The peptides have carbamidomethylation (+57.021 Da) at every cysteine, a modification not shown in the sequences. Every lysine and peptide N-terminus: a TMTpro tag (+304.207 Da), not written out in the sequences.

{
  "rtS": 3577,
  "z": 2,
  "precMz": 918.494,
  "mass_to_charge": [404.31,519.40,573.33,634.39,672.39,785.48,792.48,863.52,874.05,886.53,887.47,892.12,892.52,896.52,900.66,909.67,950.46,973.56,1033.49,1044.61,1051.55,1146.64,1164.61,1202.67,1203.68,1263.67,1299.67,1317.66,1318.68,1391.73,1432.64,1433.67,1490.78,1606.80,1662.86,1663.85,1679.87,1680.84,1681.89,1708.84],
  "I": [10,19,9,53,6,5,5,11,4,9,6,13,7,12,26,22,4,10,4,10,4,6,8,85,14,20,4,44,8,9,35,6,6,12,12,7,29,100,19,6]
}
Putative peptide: VDDGTASTLVQVNGR
Confidence in the match: 0.99
Modifications: only the fixed ones | Elemental formula: C70[13C]7H131N21[15N]2O28 | Explained intensity: 63% | Cleavages seen: 11 of 14 | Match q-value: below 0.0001 | Organism: Streptomyces formicae | Observed mass: 1834.973 Da | Order not shown by the fragments: G4-T5, N13-R15
Annotation:
404.31  b1
519.40  b2
573.33  y5
634.39  b3
672.39  y6
785.48  y7
792.48  b5
863.52  b6
886.53  y8
887.47  y8 iso1
909.67  prec-18^2
950.46  b7
973.56  y9
1033.49  b8-18
1044.61  y10
1051.55  b8
1146.64  b9-18
1164.61  b9
1202.67  y12
1203.68  y12 iso1
1263.67  b10
1299.67  y13-18
1317.66  y13
1318.68  y13 iso1
1391.73  b11
1432.64  y14
1433.67  y14 iso1
1490.78  b12

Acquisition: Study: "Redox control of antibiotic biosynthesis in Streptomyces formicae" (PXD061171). The analysed material came from Streptomyces formicae. Sample details: material: whole-cell biomass; medium: SFM agar; time: 5 days growth. Protease: trypsin. Setup: Orbitrap Eclipse, CID. Fragment m/z values are accurate only to about 0.5.